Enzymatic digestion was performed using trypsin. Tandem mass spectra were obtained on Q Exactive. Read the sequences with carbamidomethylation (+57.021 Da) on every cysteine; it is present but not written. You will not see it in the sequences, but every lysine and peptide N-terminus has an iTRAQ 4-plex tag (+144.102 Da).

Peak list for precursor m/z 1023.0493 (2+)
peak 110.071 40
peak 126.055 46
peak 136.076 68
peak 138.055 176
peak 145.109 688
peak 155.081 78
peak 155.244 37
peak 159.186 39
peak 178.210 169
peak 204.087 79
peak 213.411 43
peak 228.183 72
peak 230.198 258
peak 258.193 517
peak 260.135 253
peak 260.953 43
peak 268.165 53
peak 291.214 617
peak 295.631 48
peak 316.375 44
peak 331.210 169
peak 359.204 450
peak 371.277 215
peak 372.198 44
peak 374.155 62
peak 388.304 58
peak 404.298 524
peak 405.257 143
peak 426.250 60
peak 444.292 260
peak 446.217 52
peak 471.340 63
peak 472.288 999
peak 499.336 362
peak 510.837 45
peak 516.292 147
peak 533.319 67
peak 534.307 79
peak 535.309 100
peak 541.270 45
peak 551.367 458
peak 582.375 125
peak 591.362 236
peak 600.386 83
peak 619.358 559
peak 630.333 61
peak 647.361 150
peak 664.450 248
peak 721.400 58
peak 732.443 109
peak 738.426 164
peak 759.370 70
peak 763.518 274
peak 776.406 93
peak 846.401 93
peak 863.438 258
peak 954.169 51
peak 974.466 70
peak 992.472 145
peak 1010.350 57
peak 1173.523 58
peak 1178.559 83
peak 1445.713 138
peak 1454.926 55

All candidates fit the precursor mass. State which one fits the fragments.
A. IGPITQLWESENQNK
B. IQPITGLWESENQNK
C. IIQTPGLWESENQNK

Best fit: C
Counting the matched b and y ions gives 9 for A, 9 for B and 13 for C.

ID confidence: almost certain
Annotated peaks:
ion	m/z
y1	291.214
y2	405.257
y3	533.319
y4	647.361
y5	776.406
y6	863.438
y7	992.472
y8	1178.559
y11	1445.713
b1	258.193
b2	371.277
b3	499.336
b4	600.386
y3-NH3	516.292
y4-NH3	630.333
y5-NH3	759.370
y6-NH3	846.401
y7-H2O	974.466
b4-H2O	582.375
a1	230.198
a3	471.340
internal PGL	268.165
tag ion	145.109